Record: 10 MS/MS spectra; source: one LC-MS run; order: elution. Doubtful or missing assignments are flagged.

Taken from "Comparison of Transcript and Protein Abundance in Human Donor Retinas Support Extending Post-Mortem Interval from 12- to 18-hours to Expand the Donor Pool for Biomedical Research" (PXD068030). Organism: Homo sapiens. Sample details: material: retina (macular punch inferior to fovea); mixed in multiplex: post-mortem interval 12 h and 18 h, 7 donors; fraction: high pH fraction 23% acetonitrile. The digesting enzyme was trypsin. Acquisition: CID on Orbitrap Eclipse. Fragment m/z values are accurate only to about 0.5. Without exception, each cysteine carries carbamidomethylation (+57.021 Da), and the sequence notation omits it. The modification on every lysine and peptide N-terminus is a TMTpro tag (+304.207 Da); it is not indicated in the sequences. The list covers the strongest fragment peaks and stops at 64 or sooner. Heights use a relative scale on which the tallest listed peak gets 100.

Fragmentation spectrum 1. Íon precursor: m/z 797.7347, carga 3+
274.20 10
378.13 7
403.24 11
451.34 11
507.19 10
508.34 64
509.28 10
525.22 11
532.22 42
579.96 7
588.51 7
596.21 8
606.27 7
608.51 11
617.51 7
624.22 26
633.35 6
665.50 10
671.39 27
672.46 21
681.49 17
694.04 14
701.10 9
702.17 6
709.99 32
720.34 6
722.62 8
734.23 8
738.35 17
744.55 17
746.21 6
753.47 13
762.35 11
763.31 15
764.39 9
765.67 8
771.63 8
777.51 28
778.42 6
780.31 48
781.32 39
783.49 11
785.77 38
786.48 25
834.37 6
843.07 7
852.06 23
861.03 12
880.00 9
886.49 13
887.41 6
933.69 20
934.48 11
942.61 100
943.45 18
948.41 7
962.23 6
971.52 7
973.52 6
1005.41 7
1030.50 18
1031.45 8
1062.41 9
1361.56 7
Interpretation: GNR[+0.9840]GSGGGGGGGGQGSTNYGK
Posterior probability: 85%
PTMs: citrullination on R3
Taxon: Homo sapiens
Precursor neutral mass: 2390.182 Da
Fragment ions:
942.61  b19++
508.34  y2
532.22  b10++
709.99  b15++
777.51  b5
671.39  y3
1030.50  y7
744.55  b16-H2O++
681.49  b14++
694.04  y12++
886.49  y5
753.47  b16++
861.03  b18++
608.51  y9++ or b13-H2O++
451.34  y1
509.28  y2 13C
665.50  y11++
880.00  y18++
1062.41  b10
722.62  y13++
1031.45  y7 13C
1005.41  b9
617.51  b13++
1361.56  b14
948.41  b8
633.35  b3
778.42  b5 13C
973.52  y6
887.41  y5 13C
834.37  b6

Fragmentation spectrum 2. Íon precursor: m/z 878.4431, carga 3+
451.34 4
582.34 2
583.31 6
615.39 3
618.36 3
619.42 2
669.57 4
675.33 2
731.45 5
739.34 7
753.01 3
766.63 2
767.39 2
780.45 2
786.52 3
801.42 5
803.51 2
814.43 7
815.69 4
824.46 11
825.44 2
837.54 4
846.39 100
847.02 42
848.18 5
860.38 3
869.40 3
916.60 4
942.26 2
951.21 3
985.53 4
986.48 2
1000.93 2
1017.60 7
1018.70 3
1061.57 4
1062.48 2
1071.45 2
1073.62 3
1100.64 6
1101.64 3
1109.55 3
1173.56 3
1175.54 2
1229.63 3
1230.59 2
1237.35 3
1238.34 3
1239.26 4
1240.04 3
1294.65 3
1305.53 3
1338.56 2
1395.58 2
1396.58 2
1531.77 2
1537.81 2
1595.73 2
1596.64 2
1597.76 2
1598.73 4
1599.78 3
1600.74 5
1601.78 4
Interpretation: NQALNTDNYGHDLASVQALQR at M+1
Posterior probability: 65%
Competing matches: NQALN[+0.9840]TDNYGHDLASVQALQR [20%]
Either deamidation, or the instrument picked a heavier isotope.
Taxon: Homo sapiens
Precursor neutral mass: 2632.307 Da (M+1 peak)
Fragment ions (best match):
824.46  b12++
1100.64  y10
731.45  b4
801.42  y7
985.53  y9
916.60  b14++
1061.57  b7
1073.62  b17++
786.52  y14++
1101.64  y10 13C
618.36  b3
615.39  y5
1229.63  b20++
1294.65  y12
986.48  y9 13C
1175.54  b8
1062.48  b7 13C

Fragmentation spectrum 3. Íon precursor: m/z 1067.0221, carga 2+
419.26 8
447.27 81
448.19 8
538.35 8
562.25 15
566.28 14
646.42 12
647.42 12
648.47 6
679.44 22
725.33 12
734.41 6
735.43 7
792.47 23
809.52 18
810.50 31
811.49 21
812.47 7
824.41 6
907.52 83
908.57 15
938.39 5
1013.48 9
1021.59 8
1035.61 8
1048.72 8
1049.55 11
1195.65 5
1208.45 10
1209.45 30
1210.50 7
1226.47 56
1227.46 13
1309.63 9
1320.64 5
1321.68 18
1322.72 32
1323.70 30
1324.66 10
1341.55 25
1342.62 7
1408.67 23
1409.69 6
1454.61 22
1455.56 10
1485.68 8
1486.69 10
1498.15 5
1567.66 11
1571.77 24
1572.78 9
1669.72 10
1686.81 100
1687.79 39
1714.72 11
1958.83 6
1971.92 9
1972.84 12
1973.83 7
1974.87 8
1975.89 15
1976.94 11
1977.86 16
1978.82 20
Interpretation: NFILDQCNVYN[+0.9840]SGQR
Posterior probability: 98%
PTMs: deamidation on N11
Taxon: Homo sapiens
Precursor neutral mass: 2132.030 Da
Fragment ions:
1686.81  b11
907.52  b5
447.27  y4
1226.47  y10
1687.79  b11 13C
1209.45  y10-NH3
1341.55  y11
1571.77  b10
1408.67  b9
792.47  b4
1454.61  y12
679.44  b3
908.57  b5 13C
562.25  y5
566.28  b2
1227.46  y10 13C
725.33  y6
1714.72  y14
1567.66  y13
1669.72  b11-NH3
1208.45  y10-H2O
1455.56  y12 13C
1309.63  b8
1572.78  b10 13C
538.35  a2
448.19  y4 13C
419.26  b1
1035.61  b6
1342.62  y11 13C
1210.50  y10-NH3 13C
1409.69  b9 13C
824.41  y7
1958.83  b14
938.39  y8
1195.65  b7

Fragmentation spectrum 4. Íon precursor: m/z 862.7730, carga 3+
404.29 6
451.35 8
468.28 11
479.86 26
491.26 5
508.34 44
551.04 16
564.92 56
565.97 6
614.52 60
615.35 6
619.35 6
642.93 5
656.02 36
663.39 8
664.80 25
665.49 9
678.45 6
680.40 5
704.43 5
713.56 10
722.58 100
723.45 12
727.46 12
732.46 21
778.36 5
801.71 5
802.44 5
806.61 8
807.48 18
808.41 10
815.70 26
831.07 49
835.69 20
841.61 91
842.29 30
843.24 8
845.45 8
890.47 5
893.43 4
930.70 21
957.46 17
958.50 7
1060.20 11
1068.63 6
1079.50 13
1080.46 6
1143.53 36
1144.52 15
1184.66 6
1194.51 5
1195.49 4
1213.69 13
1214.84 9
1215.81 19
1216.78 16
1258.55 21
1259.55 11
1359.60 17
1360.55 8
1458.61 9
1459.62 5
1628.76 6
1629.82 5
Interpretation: YPIEHGIITN[+0.9840]WDDM[+15.9949]EK
Posterior probability: 99%
PTMs: deamidation on N10 and oxidation on M14
Precursor neutral mass: 2585.297 Da
Fragment ions:
722.58  b10++
614.52  b8++
656.02  b9-H2O++
1143.53  y6
842.29  y4
815.70  b11++
664.80  b9++
930.70  b13++
1258.55  y7
807.48  b4
957.46  y5
1359.60  y8
1144.52  y6 13C
727.46  y3
1259.55  y7 13C
468.28  b1
1060.20  y15++
808.41  b4 13C
713.56  b10-H2O++
451.35  y1
1360.55  y8 13C
843.24  y4 13C
806.61  b11-H2O++
958.50  y5 13C
1068.63  b15++
678.45  b3
680.40  y8++
890.47  y12++

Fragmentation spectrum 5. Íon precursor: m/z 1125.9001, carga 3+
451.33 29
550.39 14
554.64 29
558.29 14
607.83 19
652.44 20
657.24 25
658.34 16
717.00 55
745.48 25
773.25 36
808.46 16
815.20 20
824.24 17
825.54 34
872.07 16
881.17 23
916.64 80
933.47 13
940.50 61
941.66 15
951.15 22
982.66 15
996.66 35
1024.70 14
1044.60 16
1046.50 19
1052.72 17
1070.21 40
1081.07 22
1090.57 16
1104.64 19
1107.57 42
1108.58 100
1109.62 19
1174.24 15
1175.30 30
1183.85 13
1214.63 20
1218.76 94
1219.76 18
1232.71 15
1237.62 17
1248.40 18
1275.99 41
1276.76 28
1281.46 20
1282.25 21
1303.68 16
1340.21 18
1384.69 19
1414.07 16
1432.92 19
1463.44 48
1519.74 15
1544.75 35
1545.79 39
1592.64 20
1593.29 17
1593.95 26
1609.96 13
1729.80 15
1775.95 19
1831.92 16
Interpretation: AYHEQLSVAEITNACFEPAN[+0.9840]QM[+15.9949]VK
Posterior probability: 98%
PTMs: deamidation on N20 and oxidation on M22
Precursor neutral mass: 3374.678 Da
Fragment ions:
1108.58  y7
1218.76  b19++
916.64  b14++
940.50  y5
717.00  b10++
1463.44  b23++
1275.99  b20++
1070.21  b16++
1545.79  b11
773.25  b11++ or y10++
1544.75  y10
996.66  b15++
825.54  y4
451.33  y1
881.17  b13++
1214.63  b8-H2O
652.44  b9++
1109.62  y7 13C
1046.50  b6
1384.69  y9
1340.21  b21++
1237.62  y8
824.24  b12++
1414.07  b22++
1831.92  b14
1090.57  y7-H2O
872.07  b13-H2O++
1303.68  b9
808.46  y4-NH3 or y11++
1729.80  y12
941.66  y5 13C
1232.71  b8
1174.24  b18-H2O++
550.39  y2
933.47  b5

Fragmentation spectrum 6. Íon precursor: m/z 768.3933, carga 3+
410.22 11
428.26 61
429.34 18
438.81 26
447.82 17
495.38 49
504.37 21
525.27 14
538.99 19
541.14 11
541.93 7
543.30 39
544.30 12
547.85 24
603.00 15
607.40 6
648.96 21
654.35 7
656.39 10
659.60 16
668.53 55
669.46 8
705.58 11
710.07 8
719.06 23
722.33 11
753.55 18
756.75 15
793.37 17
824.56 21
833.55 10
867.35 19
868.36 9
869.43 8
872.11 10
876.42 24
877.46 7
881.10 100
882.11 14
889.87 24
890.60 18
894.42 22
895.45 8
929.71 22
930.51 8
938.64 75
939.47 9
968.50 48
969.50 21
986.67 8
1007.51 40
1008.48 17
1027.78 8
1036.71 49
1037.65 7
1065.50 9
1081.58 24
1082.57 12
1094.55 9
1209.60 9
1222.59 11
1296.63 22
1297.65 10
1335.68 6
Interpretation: ACADATLSQITNN[-17.0265]IDPVGR
Posterior probability: 55%
Competing matches: ACADATLSQITN[-17.0265]NIDPVGR [20%]
Positional isomers that this scan does not fully resolve.
Precursor neutral mass: 2302.158 Da
Fragment ions (best match):
881.10  b14++
938.64  b15++
428.26  y4
668.53  b10++
1036.71  b17++
968.50  y9
1007.51  b7
543.30  y5
1081.58  y10
876.42  b6-H2O
719.06  b11++
1296.63  y12
894.42  b6
648.96  y12++
824.56  b13++
969.50  y9 13C
867.35  y8
429.34  y4 13C
1008.48  b7 13C
793.37  b5
603.00  b9-H2O++
525.27  y5-H2O
544.30  y5 13C
1082.57  y10 13C
722.33  b4
1222.59  b9
705.58  y13++
541.14  y10++
410.22  y4-H2O
872.11  b14-H2O++
656.39  y6
1297.65  y12 13C
1065.50  b18++
1094.55  b8
1209.60  y11
868.36  y8 13C
895.45  b6 13C
710.07  b11-H2O++
1027.78  b17-H2O++
877.46  b6-H2O 13C
607.40  b3
1335.68  b10

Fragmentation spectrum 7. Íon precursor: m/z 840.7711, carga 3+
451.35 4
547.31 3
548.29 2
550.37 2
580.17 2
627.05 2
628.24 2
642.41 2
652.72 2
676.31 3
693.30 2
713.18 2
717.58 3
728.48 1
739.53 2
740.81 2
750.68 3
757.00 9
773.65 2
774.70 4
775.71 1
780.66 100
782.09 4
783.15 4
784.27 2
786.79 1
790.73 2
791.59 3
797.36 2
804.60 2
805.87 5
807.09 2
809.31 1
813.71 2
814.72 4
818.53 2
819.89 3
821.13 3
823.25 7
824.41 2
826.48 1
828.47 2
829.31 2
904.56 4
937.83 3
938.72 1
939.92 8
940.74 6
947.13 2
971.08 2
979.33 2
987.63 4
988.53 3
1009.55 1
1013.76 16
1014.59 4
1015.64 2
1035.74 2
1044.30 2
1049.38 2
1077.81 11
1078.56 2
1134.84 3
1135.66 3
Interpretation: EIPLDKEMQDAFQNAY
Posterior probability: 99%
PTMs: only the fixed ones
Taxon: Homo sapiens
Precursor neutral mass: 2519.291 Da
Fragment ions:
780.66  b15+++
1013.76  b12++
1077.81  b13++
904.56  b10++
987.63  y14++
1134.84  b14++
547.31  b2
828.47  y7

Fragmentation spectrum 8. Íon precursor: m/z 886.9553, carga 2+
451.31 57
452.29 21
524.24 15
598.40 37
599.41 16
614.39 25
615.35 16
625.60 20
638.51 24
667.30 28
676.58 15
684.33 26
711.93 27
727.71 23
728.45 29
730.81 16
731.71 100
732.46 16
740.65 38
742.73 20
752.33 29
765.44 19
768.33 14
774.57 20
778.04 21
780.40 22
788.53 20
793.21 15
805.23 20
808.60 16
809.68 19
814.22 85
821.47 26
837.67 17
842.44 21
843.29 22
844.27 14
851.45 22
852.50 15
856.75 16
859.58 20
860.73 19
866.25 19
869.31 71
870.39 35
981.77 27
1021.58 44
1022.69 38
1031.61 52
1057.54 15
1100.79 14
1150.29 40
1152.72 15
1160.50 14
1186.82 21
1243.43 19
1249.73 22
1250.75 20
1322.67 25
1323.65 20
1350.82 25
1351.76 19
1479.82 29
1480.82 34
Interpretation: FDGALNVDLTEFQ
Posterior probability: 80%
Precursor neutral mass: 1771.896 Da
Fragment ions:
1021.58  b7
752.33  y6
1479.82  b11
667.30  a4
1350.82  b10
780.40  a5
851.45  y7
1249.73  b9
1250.75  b9 13C
1351.76  b10 13C
808.60  b5
852.50  y7 13C
524.24  y4

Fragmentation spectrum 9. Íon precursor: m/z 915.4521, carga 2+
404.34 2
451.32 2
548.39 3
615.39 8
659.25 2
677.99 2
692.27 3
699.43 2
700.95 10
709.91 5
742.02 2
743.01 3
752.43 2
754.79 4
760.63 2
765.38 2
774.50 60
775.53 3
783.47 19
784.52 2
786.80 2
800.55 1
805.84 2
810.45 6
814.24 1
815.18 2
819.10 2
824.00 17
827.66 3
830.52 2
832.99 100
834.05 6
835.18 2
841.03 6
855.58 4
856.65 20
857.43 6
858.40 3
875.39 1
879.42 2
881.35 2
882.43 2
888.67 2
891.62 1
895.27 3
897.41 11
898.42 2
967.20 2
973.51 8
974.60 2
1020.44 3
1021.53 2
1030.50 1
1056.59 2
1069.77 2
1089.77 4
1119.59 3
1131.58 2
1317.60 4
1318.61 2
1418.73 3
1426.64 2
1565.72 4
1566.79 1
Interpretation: VSDGFYGTGETFVF
Posterior probability: 90%
PTMs: only the fixed ones
Taxon: Homo sapiens
Precursor neutral mass: 1828.890 Da
Fragment ions:
973.51  b6
810.45  b5
1317.60  b10
1565.72  b12
1020.44  y9
1418.73  b11
1131.58  b8
699.43  y6
404.34  b1
1426.64  y13
974.60  b6 13C
1021.53  y9 13C
1318.61  b10 13C
1566.79  b12 13C
1030.50  b7

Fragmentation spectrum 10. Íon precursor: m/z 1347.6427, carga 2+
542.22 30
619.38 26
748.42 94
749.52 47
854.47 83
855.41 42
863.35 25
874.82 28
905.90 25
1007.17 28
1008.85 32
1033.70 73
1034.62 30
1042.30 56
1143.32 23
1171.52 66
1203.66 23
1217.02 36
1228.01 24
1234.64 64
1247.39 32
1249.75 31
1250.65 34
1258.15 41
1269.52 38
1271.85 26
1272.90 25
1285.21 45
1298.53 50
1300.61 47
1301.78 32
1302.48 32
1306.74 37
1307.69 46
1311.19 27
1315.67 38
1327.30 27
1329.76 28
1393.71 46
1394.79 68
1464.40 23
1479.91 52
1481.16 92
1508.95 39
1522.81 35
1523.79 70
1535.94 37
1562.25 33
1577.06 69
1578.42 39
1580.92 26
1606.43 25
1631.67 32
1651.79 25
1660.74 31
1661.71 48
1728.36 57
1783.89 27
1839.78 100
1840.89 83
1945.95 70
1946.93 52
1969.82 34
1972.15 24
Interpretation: FCLEGMEESGSEGLDELIFAR at M+1
Posterior probability: 99%
PTMs: only the fixed ones
Taxon: Homo sapiens
Precursor neutral mass: 2693.271 Da (M+1 peak)
Fragment ions:
1839.78  y17
748.42  y6
1840.89  y17 13C
854.47  b4
1033.70  y9
1945.95  b15
1171.52  b7
1946.93  b15 13C
1300.61  b8
749.52  y6 13C
1393.71  y13
855.41  b4 13C
1306.74  y12
1522.81  y14
1301.78  b8 13C
1249.75  y11
1660.74  b12
1034.62  y9 13C
619.38  y5
1651.79  y15
863.35  y7